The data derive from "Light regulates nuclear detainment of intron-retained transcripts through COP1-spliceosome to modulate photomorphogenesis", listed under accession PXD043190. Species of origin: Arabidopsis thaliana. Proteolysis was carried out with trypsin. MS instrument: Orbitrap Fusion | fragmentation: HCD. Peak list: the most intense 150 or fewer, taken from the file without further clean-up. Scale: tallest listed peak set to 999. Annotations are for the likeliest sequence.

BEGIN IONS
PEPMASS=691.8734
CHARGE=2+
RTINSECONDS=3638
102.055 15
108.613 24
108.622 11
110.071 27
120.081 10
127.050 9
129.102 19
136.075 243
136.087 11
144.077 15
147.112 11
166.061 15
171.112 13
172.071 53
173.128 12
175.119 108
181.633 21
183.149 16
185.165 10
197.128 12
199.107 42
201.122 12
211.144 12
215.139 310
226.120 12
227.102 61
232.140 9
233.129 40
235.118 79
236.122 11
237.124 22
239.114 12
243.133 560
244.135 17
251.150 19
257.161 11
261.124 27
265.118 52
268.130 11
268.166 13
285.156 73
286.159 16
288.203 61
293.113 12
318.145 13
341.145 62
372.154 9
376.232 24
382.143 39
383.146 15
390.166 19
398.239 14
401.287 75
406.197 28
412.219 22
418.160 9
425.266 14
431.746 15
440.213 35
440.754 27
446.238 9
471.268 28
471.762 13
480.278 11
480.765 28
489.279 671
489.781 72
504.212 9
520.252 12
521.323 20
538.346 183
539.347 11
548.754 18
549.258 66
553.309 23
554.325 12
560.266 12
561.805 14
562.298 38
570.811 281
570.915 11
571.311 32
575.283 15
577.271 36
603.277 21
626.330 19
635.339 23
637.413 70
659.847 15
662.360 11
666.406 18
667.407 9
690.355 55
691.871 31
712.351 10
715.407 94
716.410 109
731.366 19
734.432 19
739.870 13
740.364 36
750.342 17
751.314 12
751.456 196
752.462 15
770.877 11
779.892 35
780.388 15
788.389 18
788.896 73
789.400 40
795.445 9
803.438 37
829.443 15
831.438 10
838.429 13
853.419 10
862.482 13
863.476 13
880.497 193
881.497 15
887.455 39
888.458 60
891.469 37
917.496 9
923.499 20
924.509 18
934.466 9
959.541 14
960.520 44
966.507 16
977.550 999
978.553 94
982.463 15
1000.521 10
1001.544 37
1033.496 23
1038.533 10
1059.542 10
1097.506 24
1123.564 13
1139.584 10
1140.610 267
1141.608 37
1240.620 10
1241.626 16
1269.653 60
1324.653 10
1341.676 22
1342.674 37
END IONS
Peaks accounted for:
* 102.06 = imm. E
* 110.07 = imm. H
* 136.08 = imm. Y
* 175.12 = y(1)+
* 199.11 = internal-PE-CO
* 215.14 = a(2)+
* 227.10 = internal-PE
* 233.13 = internal-YP-CO
* 243.13 = b(2)+
* 244.14 = b(2)+ 13C
* 251.15 = internal-HL
* 261.12 = internal-YP
* 265.12 = internal-EY-CO
* 288.20 = y(2)+
* 293.11 = internal-EY
* 341.15 = internal-PEN
* 372.15 = internal-EYP-H2O
* 376.23 = y(6)++
* 390.17 = internal-EYP
* 401.29 = y(3)+
* 406.20 = b(3)+
* 431.75 = y(7)-H2O++
* 440.21 = internal-PENV
* 440.75 = y(7)++
* 480.28 = y(8)-H2O++
* 480.77 = y(8)-NH3++
* 489.28 = y(8)++
* 489.78 = y(8)++ 13C
* 521.32 = y(4)-NH3+
* 538.35 = y(4)+
* 539.35 = y(4)+ 13C
* 561.81 = y(9)-H2O++
* 562.30 = y(9)-NH3++
* 570.81 = y(9)++
* 571.31 = y(9)++ 13C
* 577.27 = internal-PENVH
* 626.33 = y(10)-H2O++
* 637.41 = y(5)+
* 690.36 = internal-PENVHL
* 691.87 = precursor++
* 734.43 = y(6)-NH3+
* 751.46 = y(6)+
* 752.46 = y(6)+ 13C
* 862.48 = y(7)-H2O+
* 863.48 = y(7)-NH3+
* 880.50 = y(7)+
* 881.50 = y(7)+ 13C
* 959.54 = y(8)-H2O+
* 960.52 = y(8)-NH3+
* 977.55 = y(8)+
* 978.55 = y(8)+ 13C
* 982.46 = b(8)+
* 1140.61 = y(9)+
* 1141.61 = y(9)+ 13C
* 1269.65 = y(10)+
Ranked matches:
  IEYPENVHLIR | near certain
Modifications: none
Mass error: -2.3 ppm
Matched intensity: 73%
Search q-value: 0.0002
Measured neutral mass: 1381.732 Da